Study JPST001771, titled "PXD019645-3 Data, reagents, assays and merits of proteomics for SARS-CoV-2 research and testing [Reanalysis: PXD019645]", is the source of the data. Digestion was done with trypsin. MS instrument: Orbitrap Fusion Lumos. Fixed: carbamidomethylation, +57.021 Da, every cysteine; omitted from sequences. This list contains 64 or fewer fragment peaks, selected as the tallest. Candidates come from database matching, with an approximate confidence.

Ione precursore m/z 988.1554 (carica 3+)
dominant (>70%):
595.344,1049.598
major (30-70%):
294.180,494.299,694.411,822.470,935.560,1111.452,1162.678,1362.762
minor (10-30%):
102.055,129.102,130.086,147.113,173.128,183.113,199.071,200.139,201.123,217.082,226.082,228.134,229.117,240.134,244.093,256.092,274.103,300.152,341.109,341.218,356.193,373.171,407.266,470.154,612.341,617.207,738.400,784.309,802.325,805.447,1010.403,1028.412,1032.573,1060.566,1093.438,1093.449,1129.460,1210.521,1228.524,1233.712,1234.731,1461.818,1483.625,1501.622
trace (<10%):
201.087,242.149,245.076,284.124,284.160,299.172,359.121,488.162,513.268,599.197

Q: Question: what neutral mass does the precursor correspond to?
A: 2961.444 Da = 3 × (m/z − 1.00728).

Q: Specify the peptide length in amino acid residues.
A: Length: 27 residues.

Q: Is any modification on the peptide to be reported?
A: None.

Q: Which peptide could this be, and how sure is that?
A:
* ENDEEKGPETVGSEVEALNLQVTSLFK (0.99)

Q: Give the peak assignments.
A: a1 (102.055); y1-H2O (129.102); y1-NH3 (130.086); y1 (147.113); TV-CO internal (173.128); TV-H2O internal (183.113); SE-H2O internal (199.071); LN-CO internal (200.139); EA internal (201.087); TV internal (201.123); SE internal (217.082); b2-H2O (226.082); LN internal (228.134); EV internal (229.117); LQ internal (242.149); b2 (244.093); DE internal (245.076); GSE-H2O internal (256.092); GSE internal (274.103); GPE internal (284.124); y2 (294.180); ALN internal (299.172); b3-H2O (341.109); LNL internal (341.218); NLQ internal (356.193); b3 (359.121); VGSE internal (373.171); y3 (407.266); b4-H2O (470.154); b4 (488.162); y4 (494.299); y5 (595.344); b5-H2O (599.197); b5 (617.207); y6 (694.411); b7-H2O (784.309); b7 (802.325); y7-NH3 (805.447); y7 (822.470); y8 (935.560); b9-H2O (1010.403); b9 (1028.412); y9-NH3 (1032.573); y9 (1049.598); b10-H2O (1111.452); b10 (1129.460); y10 (1162.678); b11-H2O (1210.521); b11 (1228.524); y11 (1233.712); y12 (1362.762); y13 (1461.818); b14-H2O (1483.625); b14 (1501.622)

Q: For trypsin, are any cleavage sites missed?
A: 1 altogether: after K6.